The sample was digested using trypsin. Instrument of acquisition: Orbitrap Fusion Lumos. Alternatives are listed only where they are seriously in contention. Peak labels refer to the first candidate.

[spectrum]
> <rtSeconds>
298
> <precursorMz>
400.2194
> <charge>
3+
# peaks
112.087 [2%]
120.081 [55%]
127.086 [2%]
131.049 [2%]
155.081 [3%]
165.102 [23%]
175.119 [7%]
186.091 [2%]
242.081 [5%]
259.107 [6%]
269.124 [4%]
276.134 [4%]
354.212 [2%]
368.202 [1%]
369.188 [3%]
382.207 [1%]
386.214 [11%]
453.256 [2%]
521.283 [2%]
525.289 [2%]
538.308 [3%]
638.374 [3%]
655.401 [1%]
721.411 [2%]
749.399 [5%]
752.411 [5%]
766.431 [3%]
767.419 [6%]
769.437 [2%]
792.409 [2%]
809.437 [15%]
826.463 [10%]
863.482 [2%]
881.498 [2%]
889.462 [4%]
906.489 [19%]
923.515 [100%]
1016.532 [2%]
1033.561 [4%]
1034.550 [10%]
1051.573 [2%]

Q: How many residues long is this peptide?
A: Peptide length = 10 residues.

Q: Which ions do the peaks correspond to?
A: 175.119 -> y1 | 386.214 -> y3 | 655.401 -> y5 | 769.437 -> y6 | 826.463 -> y7 | 923.515 -> y8 | 1051.573 -> y9 | 276.134 -> b2 | 368.202 -> y3-H2O | 369.188 -> y3-NH3 | 525.289 -> y4-NH3 | 638.374 -> y5-NH3 | 752.411 -> y6-NH3 | 809.437 -> y7-NH3 | 906.489 -> y8-NH3 | 1034.550 -> y9-NH3 | 259.107 -> b2-NH3 | 127.086 -> internal PG-CO | 155.081 -> internal PG | 269.124 -> internal PGN | 382.207 -> internal PGNL | 538.308 -> internal PGNLR | 112.087 -> imm(R-NH3) | 120.081 -> imm(F)

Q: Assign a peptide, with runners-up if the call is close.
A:
1. FQPGNLRPNR, probability 0.99

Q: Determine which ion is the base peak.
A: mz=923.515; ion=y8; description=the last 8 residues (PGNLRPNR), charge 1+

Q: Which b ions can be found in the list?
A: b2.

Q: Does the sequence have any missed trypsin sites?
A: No, none.